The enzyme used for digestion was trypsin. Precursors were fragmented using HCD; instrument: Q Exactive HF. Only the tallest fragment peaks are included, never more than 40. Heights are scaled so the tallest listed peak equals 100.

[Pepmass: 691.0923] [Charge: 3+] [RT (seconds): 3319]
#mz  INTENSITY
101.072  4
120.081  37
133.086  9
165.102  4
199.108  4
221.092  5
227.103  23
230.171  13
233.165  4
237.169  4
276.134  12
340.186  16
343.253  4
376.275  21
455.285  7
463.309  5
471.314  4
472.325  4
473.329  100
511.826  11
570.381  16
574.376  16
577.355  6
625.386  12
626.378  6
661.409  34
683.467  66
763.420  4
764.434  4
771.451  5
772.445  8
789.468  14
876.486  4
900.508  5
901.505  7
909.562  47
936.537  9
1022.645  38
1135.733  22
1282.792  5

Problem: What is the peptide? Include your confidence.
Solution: [TMT6plex]-LQVLPELLFQSTPK[TMT6plex], 99%

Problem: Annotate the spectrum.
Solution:
ion	m/z
Imm-Q	101.072
Imm-F	120.081
internal TP	199.108
internal PE	227.103
cleaved tag	230.171
y2^2	237.169
internal FQ	276.134
internal LPE	340.186
b1	343.253
y1	376.275
b2	471.314
y2	473.329
b3	570.381
y3	574.376
y4	661.409
b4	683.467
y5-H2O	771.451
y5-NH3	772.445
y5	789.468
b6	909.562
y6	936.537
b7	1022.645
b8	1135.733
b9	1282.792